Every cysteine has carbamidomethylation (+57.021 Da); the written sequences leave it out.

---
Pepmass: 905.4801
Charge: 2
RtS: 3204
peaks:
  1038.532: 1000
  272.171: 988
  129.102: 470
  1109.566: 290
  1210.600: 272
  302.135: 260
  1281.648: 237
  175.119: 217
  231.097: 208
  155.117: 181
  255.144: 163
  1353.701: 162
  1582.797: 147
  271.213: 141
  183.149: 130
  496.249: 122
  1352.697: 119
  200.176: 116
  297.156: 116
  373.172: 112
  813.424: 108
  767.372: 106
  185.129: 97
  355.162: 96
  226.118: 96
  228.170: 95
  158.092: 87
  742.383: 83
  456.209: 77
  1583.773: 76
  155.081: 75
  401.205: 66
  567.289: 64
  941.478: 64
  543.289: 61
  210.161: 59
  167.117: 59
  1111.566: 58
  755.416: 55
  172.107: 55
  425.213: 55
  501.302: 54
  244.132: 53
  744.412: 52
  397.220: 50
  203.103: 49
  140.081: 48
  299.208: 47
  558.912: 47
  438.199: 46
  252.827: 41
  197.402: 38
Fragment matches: [(175.119, "y1"), (272.171, "y2"), (543.289, "y5"), (742.383, "y8"), (813.424, "y9"), (941.478, "y11"), (1038.532, "y12"), (1109.566, "y13"), (1281.648, "y15"), (1352.697, "y16"), (228.170, "b2"), (158.092, "y1-NH3"), (255.144, "y2-NH3"), (210.161, "b2-H2O"), (200.176, "a2"), (155.081, "internal-PG"), (203.103, "internal-TE-CO"), (226.118, "internal-APG"), (231.097, "internal-TE"), (297.156, "internal-APGA"), (302.135, "internal-TEA"), (373.172, "internal-TEAA"), (401.205, "internal-VTEA"), (425.213, "internal-PGAAGA"), (1353.701, "y16 13C")]
Sequences that fit:
#1 KVTEAATAPGAAGAAAAEPR (99%)
Theoretical neutral mass: 1808.9381 Da
Explained intensity: 65%
Bond coverage: 11 of 19
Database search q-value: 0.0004
Source protein: Dynein regulatory complex subunit 7 (CHLRE_14g612700v5, A0A2K3CXC4)
Precursor neutral mass: 1808.946 Da
Order taken from the database: K1-V2, T3-E4, A6-T7, G10-A11, G13-A15, A16-E18

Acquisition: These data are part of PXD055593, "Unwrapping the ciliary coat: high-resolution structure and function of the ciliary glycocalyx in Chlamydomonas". The biological material was derived from Chlamydomonas reinhardtii. Experimental condition: strain: M32; genotype: wild type; material: isolated cilia. The digest was prepared with trypsin. Spectra were acquired by HCD fragmentation; the instrument was Q Exactive HF.